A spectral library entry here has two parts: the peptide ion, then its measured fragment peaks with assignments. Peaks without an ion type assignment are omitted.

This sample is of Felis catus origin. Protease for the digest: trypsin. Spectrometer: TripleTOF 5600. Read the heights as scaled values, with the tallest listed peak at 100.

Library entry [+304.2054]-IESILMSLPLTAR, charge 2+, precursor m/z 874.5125
175.118/33 = y1; 305.211/35 = tag ion;
312.188/14 = internal PLT; 390.299/15 = a1;
418.293/100 = b1; 540.312/21 = y5-NH3;
547.335/74 = b2; 557.341/53 = y5;
634.359/43 = b3; 670.417/12 = y6;
729.430/11 = b4-H2O; 747.443/41 = b4;
757.458/20 = y7; 860.523/32 = b5;
888.481/58 = y8; 1001.573/29 = y9;
1060.607/12 = b7-H2O; 1078.607/11 = b7;
1114.677/19 = y10; 1173.676/17 = b8-H2O;
1201.700/61 = y11; 1330.756/79 = y12
Est. probability: 99%